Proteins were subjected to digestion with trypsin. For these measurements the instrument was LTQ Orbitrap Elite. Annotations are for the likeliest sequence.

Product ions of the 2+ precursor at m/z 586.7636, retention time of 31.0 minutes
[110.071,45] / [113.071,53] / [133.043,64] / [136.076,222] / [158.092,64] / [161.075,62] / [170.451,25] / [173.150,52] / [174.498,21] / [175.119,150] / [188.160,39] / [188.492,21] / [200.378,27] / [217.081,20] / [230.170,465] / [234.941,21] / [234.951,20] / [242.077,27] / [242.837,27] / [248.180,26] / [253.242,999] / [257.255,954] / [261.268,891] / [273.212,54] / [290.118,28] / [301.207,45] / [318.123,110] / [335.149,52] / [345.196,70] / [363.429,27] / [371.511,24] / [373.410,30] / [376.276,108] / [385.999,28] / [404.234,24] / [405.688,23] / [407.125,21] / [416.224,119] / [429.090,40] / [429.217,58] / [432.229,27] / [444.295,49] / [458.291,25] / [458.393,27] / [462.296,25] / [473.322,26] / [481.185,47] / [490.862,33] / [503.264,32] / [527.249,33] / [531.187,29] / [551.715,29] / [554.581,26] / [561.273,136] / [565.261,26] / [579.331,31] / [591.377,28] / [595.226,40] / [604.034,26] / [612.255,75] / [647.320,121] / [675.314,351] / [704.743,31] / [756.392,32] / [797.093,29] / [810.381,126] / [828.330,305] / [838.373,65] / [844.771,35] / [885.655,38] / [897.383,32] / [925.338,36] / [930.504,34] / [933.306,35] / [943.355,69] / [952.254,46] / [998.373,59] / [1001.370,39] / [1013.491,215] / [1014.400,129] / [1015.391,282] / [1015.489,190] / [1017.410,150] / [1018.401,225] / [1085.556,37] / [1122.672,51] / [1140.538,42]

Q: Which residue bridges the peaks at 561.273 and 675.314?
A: Gap: 114.041 | Match: asparagine (N) | Residue mass: 114.043

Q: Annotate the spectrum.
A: 133.043 imm. C(cam); 136.076 imm. Y; 158.092 y1-17; 175.119 y1; 230.170 tag ion; 318.123 y2-17; 335.149 y2; 345.196 b1; 404.234 a2; 432.229 b2; 481.185 y3-17; 561.273 b3; 595.226 y4-17; 612.255 y4; 647.320 a4; 675.314 b4; 810.381 a5; 828.330 y6; 838.373 b5

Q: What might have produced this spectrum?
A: (tmt)-DSENYC(cam)R (very strong, 99%)